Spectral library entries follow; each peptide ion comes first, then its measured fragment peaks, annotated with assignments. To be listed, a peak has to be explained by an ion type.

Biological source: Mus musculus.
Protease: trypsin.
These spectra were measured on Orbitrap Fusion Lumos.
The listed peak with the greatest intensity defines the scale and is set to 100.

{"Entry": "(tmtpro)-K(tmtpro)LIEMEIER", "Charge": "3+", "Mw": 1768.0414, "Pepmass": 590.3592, "mz_values": [175.120, 305.216, 677.329, 676.920, 102.055, 546.868, 612.394, 417.246], "intensity_values": [100.0, 23.6, 21.3, 19.6, 19.4, 15.9, 15.2, 13.7], "ion": ["y_1", "whole tag", "y_5", "b_6(2+)", "imm. E", "b_4(2+)", "b_5(2+)", "y_3"]}
Posterior probability: 0.99

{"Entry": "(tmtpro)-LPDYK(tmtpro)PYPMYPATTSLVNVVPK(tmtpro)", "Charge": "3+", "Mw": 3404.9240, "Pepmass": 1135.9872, "mz_values": [548.375, 418.300, 743.434, 451.320, 647.445, 613.380, 305.216, 939.014, 857.484, 1225.744, 630.380, 808.456, 390.310, 793.447, 229.101, 214.119, 1023.066], "intensity_values": [100.0, 36.5, 24.0, 22.7, 20.8, 20.8, 20.3, 19.1, 12.4, 12.1, 12.0, 11.6, 11.1, 5.7, 4.0, 3.8, 3.7], "ion": ["y_2", "b_1", "b_7(2+)", "y_1", "y_3", "b_5(2+)", "whole tag", "b_10(2+)", "b_9(2+)", "b_5", "b_3", "internal-PDYK(tmtpro)", "a_1", "b_4", "internal-PM", "internal-VN", "b_12(2+)"]}
Posterior probability: 0.99

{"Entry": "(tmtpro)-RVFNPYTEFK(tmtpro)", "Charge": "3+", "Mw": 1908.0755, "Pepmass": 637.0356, "mz_values": [451.323, 804.472, 120.081, 459.780, 821.498, 598.391, 305.217, 690.427, 709.424, 656.356, 828.482, 136.076, 543.359, 1283.714, 411.253, 1311.720, 541.313, 727.433, 591.836], "intensity_values": [100.0, 74.0, 57.8, 55.0, 50.9, 49.1, 43.0, 41.1, 39.0, 37.9, 37.3, 35.8, 34.7, 34.1, 34.1, 31.7, 26.9, 25.3, 23.2], "ion": ["y_1", "b_4-NH3", "imm. F", "b_5(2+)", "b_4", "y_2", "whole tag", "b_3-NH3", "y_3-H2O", "b_8(2+)", "y_4", "imm. Y", "b_2-NH3", "a_8", "b_4(2+)", "b_8", "b_6(2+)", "y_3", "b_7(2+)"]}
Posterior probability: 0.99

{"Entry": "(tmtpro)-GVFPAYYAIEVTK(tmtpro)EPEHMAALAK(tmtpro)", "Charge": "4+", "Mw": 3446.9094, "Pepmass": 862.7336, "mz_values": [136.076, 776.465, 608.375, 120.081, 939.528, 451.322, 522.360, 461.306, 110.072, 635.445, 706.484, 305.216, 1173.642, 908.563, 1271.721, 891.502, 663.406, 1102.596, 762.469, 911.532], "intensity_values": [100.0, 63.6, 56.8, 42.9, 39.3, 30.6, 25.6, 22.1, 21.4, 17.3, 14.9, 13.6, 13.3, 11.1, 10.2, 6.9, 6.8, 6.6, 6.5, 6.3], "ion": ["imm. Y", "b_5", "b_3", "imm. F", "b_6", "y_1", "y_2", "b_2", "imm. H", "y_3", "y_4", "whole tag", "b_8", "y_6", "y_9", "y_18(3+)", "internal-TK(tmtpro)E", "b_7", "internal-EVTK(tmtpro)", "a_6"]}
Posterior probability: 0.90

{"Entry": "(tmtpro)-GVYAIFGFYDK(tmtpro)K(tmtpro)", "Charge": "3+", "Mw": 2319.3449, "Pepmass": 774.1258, "mz_values": [695.409, 305.216, 451.324, 461.304, 624.372, 808.494, 120.081, 362.237, 136.076], "intensity_values": [100.0, 95.4, 77.0, 66.1, 60.8, 52.9, 39.3, 34.7, 23.6], "ion": ["b_4", "whole tag", "y_1", "b_2", "b_3", "b_5", "imm. F", "b_1", "imm. Y"]}
Posterior probability: 0.99

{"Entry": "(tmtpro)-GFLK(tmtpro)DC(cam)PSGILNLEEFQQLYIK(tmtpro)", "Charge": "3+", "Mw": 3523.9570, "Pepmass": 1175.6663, "mz_values": [451.323, 727.467, 842.472, 785.930, 564.403, 956.044, 840.556, 665.378, 509.306, 757.422, 1077.111, 585.364, 1141.636, 1169.738, 305.217, 362.235, 120.082, 899.016, 136.076, 951.582], "intensity_values": [100.0, 70.3, 50.8, 44.8, 44.2, 38.6, 27.7, 20.9, 19.5, 15.8, 15.1, 14.7, 13.8, 13.4, 12.1, 11.5, 10.8, 10.8, 10.5, 10.1], "ion": ["y_1", "y_3", "b_10(2+)", "b_9(2+)", "y_2", "b_12(2+)", "y_4", "b_6(2+)", "b_2", "b_8(2+)", "b_14(2+)", "b_5(2+)", "b_15(2+)", "b_5", "whole tag", "b_1", "imm. F", "b_11(2+)", "imm. Y", "y_5-NH3"]}
Posterior probability: 0.99